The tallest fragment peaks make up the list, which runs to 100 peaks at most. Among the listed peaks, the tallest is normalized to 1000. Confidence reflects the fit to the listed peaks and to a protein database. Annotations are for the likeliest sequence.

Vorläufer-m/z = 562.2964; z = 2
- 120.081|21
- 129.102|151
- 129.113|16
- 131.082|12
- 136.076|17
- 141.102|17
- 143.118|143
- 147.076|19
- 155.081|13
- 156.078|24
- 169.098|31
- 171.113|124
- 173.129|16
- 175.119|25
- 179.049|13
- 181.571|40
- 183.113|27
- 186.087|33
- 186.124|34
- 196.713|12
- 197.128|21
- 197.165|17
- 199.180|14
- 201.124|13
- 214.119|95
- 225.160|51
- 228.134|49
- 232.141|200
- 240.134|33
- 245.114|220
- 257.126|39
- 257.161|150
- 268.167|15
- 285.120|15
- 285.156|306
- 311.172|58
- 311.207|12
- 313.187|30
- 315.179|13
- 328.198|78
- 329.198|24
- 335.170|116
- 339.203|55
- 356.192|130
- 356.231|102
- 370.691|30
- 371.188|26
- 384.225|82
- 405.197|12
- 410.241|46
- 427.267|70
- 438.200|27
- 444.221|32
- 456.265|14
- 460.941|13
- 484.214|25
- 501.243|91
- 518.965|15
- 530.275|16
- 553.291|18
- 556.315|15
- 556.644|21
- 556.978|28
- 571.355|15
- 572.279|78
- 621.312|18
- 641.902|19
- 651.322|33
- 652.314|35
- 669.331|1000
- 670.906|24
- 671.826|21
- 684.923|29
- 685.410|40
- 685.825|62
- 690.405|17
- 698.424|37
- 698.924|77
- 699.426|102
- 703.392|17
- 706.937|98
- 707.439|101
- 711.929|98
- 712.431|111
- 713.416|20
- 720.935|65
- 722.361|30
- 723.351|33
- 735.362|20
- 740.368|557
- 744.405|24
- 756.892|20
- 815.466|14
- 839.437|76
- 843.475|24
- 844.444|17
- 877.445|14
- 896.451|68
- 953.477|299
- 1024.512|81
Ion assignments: 175.119: y1, 232.141: y2, 444.221: y4, 501.243: y5, 572.279: y6, 669.331: y7, 335.170: y7 2+, 740.368: y8, 370.691: y8 2+, 839.437: y9, 896.451: y10, 953.477: y11, 1024.512: y12, 171.113: b2, 228.134: b3, 285.156: b4, 384.225: b5, 484.214: y5-NH3, 651.322: y7-H2O, 722.361: y8-H2O, 723.351: y8-NH3, 143.118: a2, 257.161: a4, 356.231: a5, 553.291: prec-H2O 2+, 141.102: AP-CO internal, 155.081: GP internal, 169.098: AP internal, 186.087: AGG internal, 214.119: GGV internal, 240.134: APA internal, 268.167: VAP internal, 339.203: VAPA internal, 438.200: PAGPD internal, 129.113: immonium R
Suggested sequence: VAGGVAPAGPDGR
Confidence in the match: almost certain, 99%
Mods: none
Elemental formula: C47H78N16O16
Calculated monoisotopic mass: 1122.5782 Da
Precursor error: +0.1 ppm
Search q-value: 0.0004
Measured neutral mass: 1122.578 Da
Cleavage: one end was not made by the enzyme
Order not fixed by the main ion series: P10-D11

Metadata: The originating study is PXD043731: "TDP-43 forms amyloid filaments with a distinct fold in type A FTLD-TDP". organism=Homo sapiens. The proteins underwent chymotrypsin digestion. Precursors were fragmented using HCD; instrument: Orbitrap Eclipse.